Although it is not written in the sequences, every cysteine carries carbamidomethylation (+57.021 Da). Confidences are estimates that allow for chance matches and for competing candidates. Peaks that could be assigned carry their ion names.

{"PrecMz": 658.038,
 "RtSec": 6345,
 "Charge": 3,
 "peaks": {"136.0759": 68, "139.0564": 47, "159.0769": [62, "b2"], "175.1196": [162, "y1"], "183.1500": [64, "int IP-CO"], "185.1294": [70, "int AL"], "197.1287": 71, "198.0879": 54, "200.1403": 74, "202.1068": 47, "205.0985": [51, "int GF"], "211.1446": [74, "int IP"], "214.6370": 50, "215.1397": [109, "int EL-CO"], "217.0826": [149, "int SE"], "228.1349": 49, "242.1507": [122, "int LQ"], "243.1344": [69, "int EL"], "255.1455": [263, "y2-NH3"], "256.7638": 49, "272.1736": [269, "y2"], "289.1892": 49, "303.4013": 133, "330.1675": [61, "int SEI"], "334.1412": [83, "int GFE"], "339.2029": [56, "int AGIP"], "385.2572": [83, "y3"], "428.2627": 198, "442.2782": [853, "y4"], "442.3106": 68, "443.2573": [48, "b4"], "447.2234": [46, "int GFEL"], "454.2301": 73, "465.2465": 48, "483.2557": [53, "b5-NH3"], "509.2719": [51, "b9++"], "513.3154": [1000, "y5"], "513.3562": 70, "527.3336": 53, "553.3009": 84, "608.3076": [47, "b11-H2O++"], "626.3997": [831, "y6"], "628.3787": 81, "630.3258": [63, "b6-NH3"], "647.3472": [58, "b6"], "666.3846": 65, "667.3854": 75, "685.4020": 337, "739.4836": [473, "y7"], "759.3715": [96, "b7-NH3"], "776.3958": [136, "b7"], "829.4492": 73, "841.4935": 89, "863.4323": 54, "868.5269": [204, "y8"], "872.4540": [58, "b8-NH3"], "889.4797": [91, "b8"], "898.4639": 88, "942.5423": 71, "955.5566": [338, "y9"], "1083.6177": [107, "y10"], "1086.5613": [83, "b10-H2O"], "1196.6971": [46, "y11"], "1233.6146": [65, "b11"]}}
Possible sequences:
1. SALK(carb)GFELQSEIIAGIPR (confidence 85%)
Chemical formula: C88H146N24O27
Theoretical neutral mass: 1971.0789 Da
Intensity explained: 75%
Cleavages seen: 14 of 17
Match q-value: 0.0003

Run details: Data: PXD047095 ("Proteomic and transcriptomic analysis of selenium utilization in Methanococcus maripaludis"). Sample source (organism): Methanococcus maripaludis. The sample: strain: JJ (DSM 2067); genome: CP026606; material: cells; medium: McSe medium. Digest: trypsin. Spectra from Q Exactive, fragmentation method HCD.